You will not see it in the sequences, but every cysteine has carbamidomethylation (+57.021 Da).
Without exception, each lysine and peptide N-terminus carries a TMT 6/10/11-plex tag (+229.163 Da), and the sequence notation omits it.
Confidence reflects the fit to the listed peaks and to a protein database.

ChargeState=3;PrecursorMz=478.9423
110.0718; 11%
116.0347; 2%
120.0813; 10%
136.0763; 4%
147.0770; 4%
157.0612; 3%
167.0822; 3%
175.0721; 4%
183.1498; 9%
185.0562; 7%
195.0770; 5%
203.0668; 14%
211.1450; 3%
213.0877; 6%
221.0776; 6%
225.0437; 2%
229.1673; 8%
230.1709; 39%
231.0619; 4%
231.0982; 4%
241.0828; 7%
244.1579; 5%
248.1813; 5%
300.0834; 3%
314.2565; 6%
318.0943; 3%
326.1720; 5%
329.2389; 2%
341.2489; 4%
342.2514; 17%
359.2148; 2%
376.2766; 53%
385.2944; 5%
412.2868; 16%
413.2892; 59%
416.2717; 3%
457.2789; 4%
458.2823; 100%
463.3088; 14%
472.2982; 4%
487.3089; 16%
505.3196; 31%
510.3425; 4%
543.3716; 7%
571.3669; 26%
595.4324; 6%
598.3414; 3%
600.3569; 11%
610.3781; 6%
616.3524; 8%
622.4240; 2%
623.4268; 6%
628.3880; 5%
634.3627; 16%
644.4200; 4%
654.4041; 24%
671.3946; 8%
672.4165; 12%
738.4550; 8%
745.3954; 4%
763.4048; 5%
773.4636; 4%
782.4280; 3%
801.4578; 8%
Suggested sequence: LN(deam)LTEEEK
Confidence: 99%
Molecular formula: C57[13C]8H109N11[15N]2O22
Cleavages seen: 6 of 7
Assignments: 213.0877: internal-TE-H2O | 230.1709: tag ion | 231.0982: internal-TE | 244.1579: y2-H2O(2+) | 376.2766: y1 | 458.2823: b2 | 487.3089: y2-H2O | 505.3196: y2 | 543.3716: a3 | 571.3669: b3 | 616.3524: y3-H2O | 634.3627: y3 | 644.4200: a4 | 654.4041: b4-H2O | 672.4165: b4 | 745.3954: y4-H2O | 763.4048: y4 | 773.4636: a5 | 801.4578: b5

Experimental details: Derived from Mus musculus. Recorded for this sample: strain: C57BL/6J; material: pancreatic islets.